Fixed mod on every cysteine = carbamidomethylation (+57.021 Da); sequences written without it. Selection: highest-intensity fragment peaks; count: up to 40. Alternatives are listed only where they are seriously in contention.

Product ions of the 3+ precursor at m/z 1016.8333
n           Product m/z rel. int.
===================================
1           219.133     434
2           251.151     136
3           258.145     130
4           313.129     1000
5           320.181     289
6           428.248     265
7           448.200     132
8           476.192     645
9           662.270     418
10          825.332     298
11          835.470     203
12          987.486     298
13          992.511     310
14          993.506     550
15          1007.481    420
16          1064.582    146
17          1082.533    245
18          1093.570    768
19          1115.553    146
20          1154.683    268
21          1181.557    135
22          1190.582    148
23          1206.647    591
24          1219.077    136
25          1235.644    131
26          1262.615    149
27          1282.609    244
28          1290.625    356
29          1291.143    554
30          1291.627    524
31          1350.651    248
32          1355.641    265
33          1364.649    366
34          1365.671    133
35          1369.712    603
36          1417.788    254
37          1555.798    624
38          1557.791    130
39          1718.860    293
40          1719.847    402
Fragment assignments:
| m/z | ion |
|---|---|
| 992.511 | y8 |
| 1093.570 | y9 +T |
| 1206.647 | y10 +L |
| 1369.712 | y11 +Y |
| 1555.798 | y12 +W |
| 1718.860 | y13 +Y |
| 1290.625 | b20-NH3^2+ |
| 448.200 | int(HFY) |
| 993.506 | y8 iso1 |
Peptide call: VKEQFAWRHFYWYLTNEGIQYLR via the M+1 peak
Match probability: 55%
Alternatives: VKEQ[Deamidated]FAWRHFYWYLTNEGIQYLR, 35%
Deamidation and a 13C precursor both add about 1 Da.
Protein match: Small ribosomal subunit protein eS10 (RPS10, P46783)
Position in protein: 58-80
Species: Homo sapiens
Neutral mass: 3047.478 Da (M+1 peak)

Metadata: Species of origin: Homo sapiens. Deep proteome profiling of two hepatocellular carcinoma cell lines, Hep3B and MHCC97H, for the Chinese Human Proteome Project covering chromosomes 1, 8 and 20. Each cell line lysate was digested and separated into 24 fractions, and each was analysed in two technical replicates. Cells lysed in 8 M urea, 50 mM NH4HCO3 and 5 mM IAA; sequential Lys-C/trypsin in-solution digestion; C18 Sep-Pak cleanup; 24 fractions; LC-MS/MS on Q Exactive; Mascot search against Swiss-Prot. The sample: run type: fraction series; strain: Hep3B; material: cells; health: hepatocellular carcinoma; method: Q Exactive, data-dependent LC-MS/MS; fraction: fraction 19. For these spectra the fragmentation method was HCD.